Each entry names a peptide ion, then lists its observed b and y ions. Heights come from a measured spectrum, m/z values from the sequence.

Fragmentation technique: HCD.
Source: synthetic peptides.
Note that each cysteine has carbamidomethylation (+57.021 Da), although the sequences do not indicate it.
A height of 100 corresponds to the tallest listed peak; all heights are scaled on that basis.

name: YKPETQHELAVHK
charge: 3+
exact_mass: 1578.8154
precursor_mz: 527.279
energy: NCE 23
peak_mz: [147.113, 284.172, 292.166, 374.187, 383.240, 417.235, 442.717, 454.277, 507.238, 518.261, 531.788, 563.780, 567.361, 596.309, 599.299, 644.836, 648.833, 696.404, 708.883, 717.362, 747.367, 833.463, 884.426, 1062.569]
relInt: [1, 1, 18, 1, 1, 1, 1, 1, 2, 1, 2, 1, 1, 1, 1, 100, 1, 1, 1, 2, 1, 1, 1, 1]
ann: ["y1", "y2", "b2", "b6^2", "y3", "y7^2", "b7^2", "y4", "b8^2", "b4", "y9^2", "b9^2", "y5", "y10^2", "b10^2", "y11^2", "b11^2", "y6", "y12^2", "b12^2", "b6", "y7", "b7", "y9"]

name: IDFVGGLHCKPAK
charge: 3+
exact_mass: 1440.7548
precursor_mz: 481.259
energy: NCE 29
peak_mz: [147.113, 218.150, 229.118, 315.203, 370.697, 376.187, 427.239, 443.298, 455.750, 475.255, 484.261, 533.795, 589.298, 603.328, 607.329, 648.332, 664.843, 740.387, 853.471, 910.493, 967.514, 1066.583]
relInt: [9, 2, 30, 14, 4, 7, 1, 3, 5, 9, 52, 37, 1, 7, 91, 1, 100, 8, 2, 1, 13, 2]
ann: ["y1", "y2", "b2", "y3", "y6^2", "b3", "y7^2", "y4", "y8^2", "b4", "y9^2", "y10^2", "b6", "y5", "y11^2", "b12^2", "y12^2", "y6", "y7", "y8", "y9", "y10"]

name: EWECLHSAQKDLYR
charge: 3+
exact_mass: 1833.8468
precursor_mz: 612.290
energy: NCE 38
peak_mz: [175.119, 316.129, 338.182, 451.266, 490.762, 559.291, 566.293, 615.833, 694.388, 695.848, 760.370, 822.447, 893.484, 980.516, 1117.575, 1230.659]
relInt: [51, 9, 19, 62, 13, 50, 58, 8, 30, 24, 24, 16, 45, 100, 29, 6]
ann: ["y1", "b2", "y2", "y3", "y8^2", "y9^2", "y4", "y10^2", "y5", "y11^2", "y12^2", "y6", "y7", "y8", "y9", "y10"]

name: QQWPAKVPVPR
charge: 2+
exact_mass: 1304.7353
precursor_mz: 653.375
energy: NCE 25
peak_mz: [175.119, 257.124, 272.172, 371.240, 432.277, 443.204, 468.293, 525.316, 567.361, 589.346, 695.456, 739.389, 766.493, 838.457, 863.546, 1034.578, 1049.625, 1131.631]
relInt: [3, 36, 6, 1, 13, 27, 29, 39, 17, 3, 7, 1, 4, 4, 100, 1, 32, 1]
ann: ["y1", "b2", "y2", "y3", "y8^2", "b3", "y4", "y9^2", "y5", "y10^2", "y6", "b6", "y7", "b7", "y8", "b9", "y9", "b10"]